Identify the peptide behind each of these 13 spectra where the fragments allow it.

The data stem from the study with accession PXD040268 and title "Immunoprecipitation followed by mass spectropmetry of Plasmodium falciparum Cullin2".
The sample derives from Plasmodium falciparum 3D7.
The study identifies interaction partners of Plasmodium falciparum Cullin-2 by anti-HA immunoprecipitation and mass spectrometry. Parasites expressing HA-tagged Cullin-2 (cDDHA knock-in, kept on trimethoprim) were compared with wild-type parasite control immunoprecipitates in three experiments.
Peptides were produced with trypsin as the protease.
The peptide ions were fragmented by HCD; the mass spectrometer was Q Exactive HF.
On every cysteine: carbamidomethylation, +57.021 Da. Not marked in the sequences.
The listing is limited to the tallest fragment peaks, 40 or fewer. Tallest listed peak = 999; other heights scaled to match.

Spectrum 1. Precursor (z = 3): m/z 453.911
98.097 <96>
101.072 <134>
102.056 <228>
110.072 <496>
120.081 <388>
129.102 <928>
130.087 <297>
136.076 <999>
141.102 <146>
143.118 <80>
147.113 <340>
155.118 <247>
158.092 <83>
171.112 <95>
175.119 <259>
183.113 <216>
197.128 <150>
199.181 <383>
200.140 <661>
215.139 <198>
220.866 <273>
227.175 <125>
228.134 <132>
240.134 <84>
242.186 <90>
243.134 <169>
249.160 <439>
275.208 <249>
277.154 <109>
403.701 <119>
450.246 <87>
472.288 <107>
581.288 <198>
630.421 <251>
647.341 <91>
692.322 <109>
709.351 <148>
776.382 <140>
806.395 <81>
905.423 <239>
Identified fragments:
* 102.056 = Imm-E
* 129.102 = y1-18
* 130.087 = y1-17
* 147.113 = y1
* 200.140 = a2
* 228.134 = b2
* 275.208 = y2
* 647.341 = y5
* 776.382 = y6
* 905.423 = y7
Possible peptides: {"NILLEEENEKK via the M+1 peak": "99%"}
Formula: C58H99N15O22 | Backbone bonds with an ion: 6 of 10 | Organism: Plasmodium falciparum

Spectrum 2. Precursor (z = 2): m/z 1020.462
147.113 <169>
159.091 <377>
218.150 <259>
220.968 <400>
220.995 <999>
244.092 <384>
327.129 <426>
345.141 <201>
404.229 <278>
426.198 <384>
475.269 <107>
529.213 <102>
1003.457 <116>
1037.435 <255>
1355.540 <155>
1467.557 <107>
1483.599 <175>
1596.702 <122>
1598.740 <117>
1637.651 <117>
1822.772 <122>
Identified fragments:
* 147.113 = y1
* 159.091 = Imm-W
* 218.150 = y2
* 244.092 = b2
* 327.129 = b3-18
* 345.141 = b3
* 404.229 = y3
* 426.198 = b4-18
* 475.269 = y4
* 1003.457 = y9
* 1037.435 = b9
* 1355.540 = y12
* 1483.599 = y13
* 1596.702 = y14
* 1822.772 = b16
Possible peptides: {"DQTVIQNTDGNNNEAWAK with a sodium ion in place of a proton (+21.982 Da) (unlocalised)": "90%"}
Organism: Bos taurus

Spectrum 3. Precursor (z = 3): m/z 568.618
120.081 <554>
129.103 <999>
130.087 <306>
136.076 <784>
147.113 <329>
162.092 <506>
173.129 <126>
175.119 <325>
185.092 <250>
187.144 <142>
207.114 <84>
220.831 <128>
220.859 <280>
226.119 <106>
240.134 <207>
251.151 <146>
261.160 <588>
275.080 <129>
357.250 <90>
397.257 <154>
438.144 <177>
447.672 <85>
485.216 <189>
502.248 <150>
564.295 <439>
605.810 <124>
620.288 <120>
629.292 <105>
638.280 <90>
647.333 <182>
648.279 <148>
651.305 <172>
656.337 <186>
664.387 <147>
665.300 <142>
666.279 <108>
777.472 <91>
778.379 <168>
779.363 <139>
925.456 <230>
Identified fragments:
* 120.081 = Imm-F
* 129.103 = y1-18
* 130.087 = y1-17
* 136.076 = Imm-Y
* 147.113 = y1
* 397.257 = y3
* 438.144 = internal CNY
* 485.216 = b4-17
* 502.248 = b4
* 648.279 = b5-17
* 665.300 = b5
* 778.379 = b6
* 779.363 = y12-17^2+
* 925.456 = b7
Possible peptides: {"KVCNYLFDEHHLK via the M+1 peak": "99%"}
Formula: C77H115N21O21S | Backbone bonds with an ion: 6 of 12 | Organism: Plasmodium falciparum

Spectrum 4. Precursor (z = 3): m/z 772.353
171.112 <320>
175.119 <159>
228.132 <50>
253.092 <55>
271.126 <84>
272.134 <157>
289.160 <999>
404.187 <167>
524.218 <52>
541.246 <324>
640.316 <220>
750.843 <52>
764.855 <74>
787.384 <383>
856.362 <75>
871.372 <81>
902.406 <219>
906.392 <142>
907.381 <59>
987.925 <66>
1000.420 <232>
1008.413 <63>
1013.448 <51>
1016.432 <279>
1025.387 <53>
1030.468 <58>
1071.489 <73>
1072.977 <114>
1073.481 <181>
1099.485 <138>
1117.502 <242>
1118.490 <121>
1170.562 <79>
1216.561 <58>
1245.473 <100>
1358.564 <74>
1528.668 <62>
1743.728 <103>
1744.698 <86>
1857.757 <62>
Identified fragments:
* 171.112 = b2
* 175.119 = y1
* 253.092 = internal HD
* 271.126 = y4^2+
* 272.134 = y2-17
* 289.160 = y2
* 404.187 = y3
* 524.218 = y4-17
* 541.246 = y4
* 640.316 = y5
* 787.384 = y6
* 871.372 = b8
* 902.406 = y7
* 906.392 = y15^2+
* 987.925 = y16^2+
* 1000.420 = b9
* 1013.448 = y8-17
* 1016.432 = y17^2+
* 1030.468 = y8
* 1071.489 = a10
* 1072.977 = y18^2+
* 1073.481 = y18^2+ isotope
* 1099.485 = b10
* 1117.502 = y9
* 1216.561 = y10
* 1528.668 = b14
Possible peptides: {"GILGYTEDEVVSQDFVHDNR with a sodium ion in place of a proton (+21.982 Da) (unlocalised)": "90%"}
Organism: Plasmodium falciparum

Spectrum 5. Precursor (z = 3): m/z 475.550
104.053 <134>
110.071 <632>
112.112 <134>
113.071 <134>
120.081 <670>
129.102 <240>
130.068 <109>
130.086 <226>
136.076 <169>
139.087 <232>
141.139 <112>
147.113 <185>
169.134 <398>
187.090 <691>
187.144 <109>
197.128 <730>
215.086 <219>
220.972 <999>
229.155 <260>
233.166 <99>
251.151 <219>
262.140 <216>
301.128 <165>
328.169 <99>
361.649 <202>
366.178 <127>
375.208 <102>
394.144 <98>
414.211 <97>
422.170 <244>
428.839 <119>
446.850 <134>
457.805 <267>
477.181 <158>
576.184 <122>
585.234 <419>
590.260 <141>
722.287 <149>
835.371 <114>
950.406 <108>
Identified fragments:
* 104.053 = Imm-M
* 110.071 = Imm-H
* 112.112 = a1
* 120.081 = Imm-F
* 129.102 = y1-18
* 130.086 = y1-17
* 136.076 = Imm-Y
* 147.113 = y1
* 169.134 = a2
* 197.128 = b2
* 251.151 = internal LH
* 262.140 = y2
* 301.128 = internal HY
* 328.169 = b3
* 361.649 = y5^2+
* 366.178 = internal DLH
* 394.144 = internal MFD
* 414.211 = internal LHY
* 422.170 = y3
* 576.184 = internal HYCD
* 585.234 = y4
* 590.260 = b5
* 722.287 = y5
* 835.371 = y6
* 950.406 = y7
Possible peptides: {"[Delta:H(2)C(2)]-LGMFDLHYCDK": "90%"}
Backbone bonds with an ion: 9 of 10 | Organism: Bos taurus

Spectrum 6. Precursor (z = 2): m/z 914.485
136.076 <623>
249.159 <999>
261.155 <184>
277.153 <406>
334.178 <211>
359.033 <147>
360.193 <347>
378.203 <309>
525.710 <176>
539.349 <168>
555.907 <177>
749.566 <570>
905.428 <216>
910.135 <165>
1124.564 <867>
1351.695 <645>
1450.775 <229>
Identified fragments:
* 136.076 = Imm-Y
* 249.159 = a2
* 261.155 = y2
* 277.153 = b2
* 360.193 = b3-18
* 378.203 = b3
* 1124.564 = y9
* 1351.695 = y12
* 1450.775 = y13
Possible peptides: {"YITVGGIPLQEFINNK, carrying a sodium ion in place of a proton (+21.982 Da) at an undetermined site": "40%"}

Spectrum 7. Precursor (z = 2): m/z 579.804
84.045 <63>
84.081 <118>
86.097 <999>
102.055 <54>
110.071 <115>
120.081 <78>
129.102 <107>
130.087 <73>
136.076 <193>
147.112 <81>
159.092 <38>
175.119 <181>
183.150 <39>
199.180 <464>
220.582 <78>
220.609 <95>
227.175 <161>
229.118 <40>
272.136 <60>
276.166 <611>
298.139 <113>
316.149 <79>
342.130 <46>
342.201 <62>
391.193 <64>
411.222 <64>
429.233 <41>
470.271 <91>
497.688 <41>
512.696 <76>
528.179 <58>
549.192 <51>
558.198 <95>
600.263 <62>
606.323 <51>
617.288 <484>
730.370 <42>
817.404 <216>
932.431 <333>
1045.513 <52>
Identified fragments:
* 84.081 = Imm-K-17
* 86.097 = Imm-L/I
* 120.081 = Imm-F
* 129.102 = y1-18
* 130.087 = y1-17
* 147.112 = y1
* 199.180 = a2
* 227.175 = b2
* 229.118 = internal ID
* 298.139 = internal IDS-18
* 316.149 = internal IDS
* 342.201 = b3
* 411.222 = b4-18
* 429.233 = b4
* 600.263 = y5-17
* 617.288 = y5
* 730.370 = y6
* 817.404 = y7
* 932.431 = y8
* 1045.513 = y9
Possible peptides: {"IIDSIDSFVK + a sodium ion in place of a proton (+21.982 Da) (site open)": "90%"}
Organism: Plasmodium falciparum

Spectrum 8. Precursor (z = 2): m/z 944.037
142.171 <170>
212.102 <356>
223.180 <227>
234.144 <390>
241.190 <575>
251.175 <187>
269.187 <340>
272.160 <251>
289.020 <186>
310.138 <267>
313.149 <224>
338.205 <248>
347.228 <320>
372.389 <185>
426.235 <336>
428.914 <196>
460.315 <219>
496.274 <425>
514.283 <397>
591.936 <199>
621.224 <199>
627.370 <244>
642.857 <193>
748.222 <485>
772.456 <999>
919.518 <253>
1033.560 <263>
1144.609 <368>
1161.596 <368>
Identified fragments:
* 212.102 = internal PN
* 234.144 = y2
* 241.190 = a2
* 251.175 = b2-18
* 269.187 = b2
* 272.160 = internal TGL
* 313.149 = internal PNT
* 338.205 = b3-18
* 347.228 = y3
* 426.235 = internal PNTI
* 460.315 = y4
* 496.274 = b5-18
* 514.283 = b5
* 627.370 = b6
* 772.456 = y7
* 919.518 = y8
* 1033.560 = y9
* 1144.609 = y10-17
Possible peptides: {"[Acetyl]-LLSTGLVQNFPNTIISK": "90%"}
Formula: C86H143N21O26 | Backbone bonds with an ion: 9 of 16 | Organism: Plasmodium falciparum

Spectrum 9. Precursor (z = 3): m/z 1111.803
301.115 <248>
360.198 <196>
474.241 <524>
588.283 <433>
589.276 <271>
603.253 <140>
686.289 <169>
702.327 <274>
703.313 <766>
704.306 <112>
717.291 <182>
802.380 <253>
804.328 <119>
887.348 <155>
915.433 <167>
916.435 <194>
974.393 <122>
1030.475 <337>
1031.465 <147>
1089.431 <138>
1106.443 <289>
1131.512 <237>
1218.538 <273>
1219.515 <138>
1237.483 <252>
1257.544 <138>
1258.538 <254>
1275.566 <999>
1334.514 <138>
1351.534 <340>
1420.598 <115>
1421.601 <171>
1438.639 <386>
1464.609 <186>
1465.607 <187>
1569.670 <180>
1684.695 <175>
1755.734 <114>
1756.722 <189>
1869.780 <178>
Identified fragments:
* 301.115 = internal NAD
* 360.198 = y3
* 474.241 = y4
* 588.283 = y5
* 603.253 = b5
* 686.289 = y6-17
* 703.313 = y6
* 717.291 = b6
* 802.380 = y7
* 804.328 = b7
* 974.393 = b9-18
* 1030.475 = y9
* 1089.431 = b10-17
* 1106.443 = b10
* 1131.512 = y10
* 1218.538 = y11
* 1237.483 = b11
* 1257.544 = y12-18
* 1258.538 = y12-17
* 1275.566 = y12
* 1334.514 = b12-17
* 1351.534 = b12
* 1421.601 = y13-17
* 1438.639 = y13
* 1464.609 = b13
* 1465.607 = b13 isotope
* 1569.670 = y14
* 1684.695 = y15
* 1755.734 = y16
* 1869.780 = y17
Possible peptides: {"NSTYHNSTSNMNINADMYGSTNNVN[Deamidated]NNANR": "40%", "NSTYHNSTSNMNINADMYGSTNNVNN[Deamidated]NANR": "40%", "NSTYHNSTSNMNINADMYGSTNNVNNN[Deamidated]ANR": "10%"}
Same sequence; the site is what is uncertain.
Organism: Plasmodium falciparum

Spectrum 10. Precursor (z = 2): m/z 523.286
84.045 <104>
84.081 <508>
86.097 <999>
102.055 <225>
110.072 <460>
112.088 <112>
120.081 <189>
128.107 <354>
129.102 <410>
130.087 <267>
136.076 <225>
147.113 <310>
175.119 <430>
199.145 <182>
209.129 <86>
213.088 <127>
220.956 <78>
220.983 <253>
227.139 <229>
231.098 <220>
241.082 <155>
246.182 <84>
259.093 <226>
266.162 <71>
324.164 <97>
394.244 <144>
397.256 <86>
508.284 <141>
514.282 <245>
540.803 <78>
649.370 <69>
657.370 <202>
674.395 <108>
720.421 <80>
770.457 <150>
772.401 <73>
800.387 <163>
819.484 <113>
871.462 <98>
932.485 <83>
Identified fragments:
* 84.045 = Imm-E-18
* 84.081 = Imm-K-17
* 86.097 = Imm-L/I
* 102.055 = Imm-E
* 110.072 = Imm-H
* 129.102 = y1-18
* 130.087 = y1-17
* 147.113 = y1
* 246.182 = y2
* 514.282 = parent-18^2+
* 649.370 = b6
* 772.401 = a7
* 800.387 = b7
* 932.485 = y8
Possible peptides: {"IGLHEVEVK plus a sodium ion in place of a proton (+21.982 Da), site not determined": "65%"}

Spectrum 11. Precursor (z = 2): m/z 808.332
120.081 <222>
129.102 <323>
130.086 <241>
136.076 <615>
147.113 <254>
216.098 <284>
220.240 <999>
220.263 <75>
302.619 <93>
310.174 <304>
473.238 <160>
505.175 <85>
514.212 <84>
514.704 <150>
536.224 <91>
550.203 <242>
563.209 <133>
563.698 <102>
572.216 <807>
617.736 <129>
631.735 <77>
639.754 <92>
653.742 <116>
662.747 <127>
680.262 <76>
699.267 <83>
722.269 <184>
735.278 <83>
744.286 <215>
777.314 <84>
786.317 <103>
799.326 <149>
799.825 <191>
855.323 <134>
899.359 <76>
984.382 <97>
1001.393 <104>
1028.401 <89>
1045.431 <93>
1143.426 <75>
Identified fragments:
* 120.081 = Imm-F
* 129.102 = y1-18
* 130.086 = y1-17
* 136.076 = Imm-Y
* 147.113 = y1
* 216.098 = b2
* 310.174 = y2
* 473.238 = y3
* 799.326 = parent-18^2+
* 799.825 = parent-17^2+
* 899.359 = b7
* 1028.401 = b8
* 1143.426 = b9
Possible peptides: {"TNLQQEFEDYYK, carrying a calcium ion in place of two protons (+37.947 Da) at an undetermined site": "90%"}
Organism: Plasmodium falciparum

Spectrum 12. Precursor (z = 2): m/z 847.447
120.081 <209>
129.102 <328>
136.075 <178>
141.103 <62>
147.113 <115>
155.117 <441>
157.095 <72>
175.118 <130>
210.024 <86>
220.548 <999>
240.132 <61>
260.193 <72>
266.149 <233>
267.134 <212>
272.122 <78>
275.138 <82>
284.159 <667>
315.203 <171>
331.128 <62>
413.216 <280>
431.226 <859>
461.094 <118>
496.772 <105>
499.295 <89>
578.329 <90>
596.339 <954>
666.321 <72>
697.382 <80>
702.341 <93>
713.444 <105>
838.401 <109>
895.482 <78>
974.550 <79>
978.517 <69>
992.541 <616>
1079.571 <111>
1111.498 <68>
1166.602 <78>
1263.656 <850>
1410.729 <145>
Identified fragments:
* 120.081 = Imm-F
* 129.102 = y1-18
* 147.113 = y1
* 266.149 = b2-18
* 267.134 = b2-17
* 272.122 = internal PSS
* 284.159 = b2
* 315.203 = y3
* 413.216 = b3-18
* 431.226 = b3
* 496.772 = y10^2+
* 499.295 = y5
* 578.329 = y6-18
* 596.339 = y6
* 697.382 = y7
* 702.341 = b6
* 895.482 = y9
* 992.541 = y10
* 1079.571 = y11
* 1166.602 = y12
* 1263.656 = y13
* 1410.729 = y14
Possible peptides: {"[Delta:H(2)C(2)]-EKFPSSPPTTPPSPAK": "85%"}
Backbone bonds with an ion: 11 of 15 | Organism: Plasmodium falciparum

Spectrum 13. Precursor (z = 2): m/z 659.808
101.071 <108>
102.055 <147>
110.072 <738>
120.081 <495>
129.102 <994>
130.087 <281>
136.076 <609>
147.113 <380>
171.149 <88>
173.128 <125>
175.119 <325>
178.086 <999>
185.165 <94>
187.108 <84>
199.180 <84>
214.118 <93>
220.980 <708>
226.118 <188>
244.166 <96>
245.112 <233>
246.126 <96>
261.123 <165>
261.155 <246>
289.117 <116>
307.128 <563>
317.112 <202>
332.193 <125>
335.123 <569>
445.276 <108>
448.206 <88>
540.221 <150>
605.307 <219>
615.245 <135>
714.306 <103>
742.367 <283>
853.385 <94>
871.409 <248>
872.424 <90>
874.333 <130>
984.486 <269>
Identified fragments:
* 102.055 = Imm-E
* 110.072 = Imm-H
* 129.102 = y1-18
* 130.087 = y1-17
* 136.076 = Imm-Y
* 147.113 = y1
* 178.086 = a1
* 261.155 = y2
* 307.128 = a2
* 317.112 = b2-18
* 332.193 = y3
* 335.123 = b2
* 445.276 = y4
* 448.206 = b3
* 540.221 = internal IEHC
* 605.307 = y5
* 714.306 = b5
* 742.367 = y6
* 853.385 = y7-18
* 871.409 = y7
* 874.333 = b6
* 984.486 = y8
Possible peptides: {"[Acetyl]-YEIEHCLANK": "90%"}
Formula: C57H87N15O19S | Backbone bonds with an ion: 8 of 9 | Organism: Bos taurus